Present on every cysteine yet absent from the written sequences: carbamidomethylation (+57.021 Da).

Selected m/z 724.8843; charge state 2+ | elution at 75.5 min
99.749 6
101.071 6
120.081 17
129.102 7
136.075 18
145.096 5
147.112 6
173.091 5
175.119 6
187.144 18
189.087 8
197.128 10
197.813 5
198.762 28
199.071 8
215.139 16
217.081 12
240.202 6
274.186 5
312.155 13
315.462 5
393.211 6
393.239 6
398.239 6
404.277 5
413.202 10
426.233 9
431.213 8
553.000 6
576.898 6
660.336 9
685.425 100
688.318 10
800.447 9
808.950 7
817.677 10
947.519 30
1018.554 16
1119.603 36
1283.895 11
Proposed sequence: DTITAFDPTNLLK
Conf.: 99%
Calculated monoisotopic mass: 1447.7559 Da
Precursor mass error: -1.3 ppm
Matched intensity: 67%
Backbone bonds with an ion: 7 of 12
Protein match: Helicase, putative (A0A3Q0KMR1)
Taxon: Schistosoma mansoni
Observed mass: 1447.754 Da
Order taken from the database: D1-T2, P8-L12
Labelled peaks:
* 120.081 = F immonium
* 129.102 = y1-H2O
* 145.096 = internal-TA-CO
* 147.112 = y1
* 173.091 = internal-TA
* 187.144 = internal-TI-CO
* 189.087 = a2
* 197.128 = internal-TI-H2O
* 199.071 = b2-H2O
* 215.139 = internal-TI
* 217.081 = b2
* 312.155 = b3-H2O
* 413.202 = b4-H2O
* 426.233 = internal-PTNL
* 431.213 = b4
* 685.425 = y6
* 800.447 = y7
* 947.519 = y8
* 1018.554 = y9
* 1119.603 = y10

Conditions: The sample derives from Schistosoma mansoni. Sample details: material: esophageal fragment of adult worm; time: adult, 45 days after mouse infection. Protein digestion was performed with trypsin. Analysis was carried out on Q Exactive HF.